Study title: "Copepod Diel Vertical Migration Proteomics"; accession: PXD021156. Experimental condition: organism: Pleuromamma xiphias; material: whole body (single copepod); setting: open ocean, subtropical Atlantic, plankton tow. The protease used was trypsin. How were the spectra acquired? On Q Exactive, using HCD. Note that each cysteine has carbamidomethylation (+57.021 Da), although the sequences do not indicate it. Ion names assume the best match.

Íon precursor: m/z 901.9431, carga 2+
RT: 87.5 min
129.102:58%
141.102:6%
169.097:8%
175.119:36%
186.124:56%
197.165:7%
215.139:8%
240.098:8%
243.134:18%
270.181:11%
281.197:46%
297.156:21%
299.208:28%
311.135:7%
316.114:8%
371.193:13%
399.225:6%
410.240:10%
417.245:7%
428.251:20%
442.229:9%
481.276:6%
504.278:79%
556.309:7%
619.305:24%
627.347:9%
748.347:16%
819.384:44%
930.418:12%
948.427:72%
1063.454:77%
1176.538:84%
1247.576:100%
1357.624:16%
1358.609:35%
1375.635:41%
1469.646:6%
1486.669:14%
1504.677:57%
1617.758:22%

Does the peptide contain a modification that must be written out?
No, none to report.

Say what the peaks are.
175.119 = y1 +R; 417.245 = y3 +LE; 504.278 = y4 +S; 619.305 = y5 +D; 748.347 = y6 +E; 819.384 = y7 +A; 948.427 = y8 +E; 1063.454 = y9 +D; 1176.538 = y10 +L; 1247.576 = y11 +A; 1375.635 = y12 +Q; 1504.677 = y13 +E; 1617.758 = y14 +L; 186.124 = b2 +GK; 299.208 = b3 +L; 428.251 = b4 +E; 556.309 = b5 +Q; 627.347 = b6 +A; 930.418 = y8-H2O; 1357.624 = y12-H2O; 1358.609 = y12-NH3; 1486.669 = y13-H2O; 169.097 = b2-NH3; 281.197 = b3-H2O; 410.240 = b4-H2O; 215.139 = int. LE-CO; 243.134 = int. LE; 316.114 = int. DEA; 371.193 = int. LEQ; 442.229 = int. LEQA

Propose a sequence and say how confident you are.
  GKLEQALDEAEDSLER - 0.99

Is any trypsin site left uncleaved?
The number of missed sites is 1: after K2.

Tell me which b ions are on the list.
b2, b3, b4, b5 and b6.

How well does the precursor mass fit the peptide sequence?
theoretical_mz=901.9420; error=+1.3 ppm.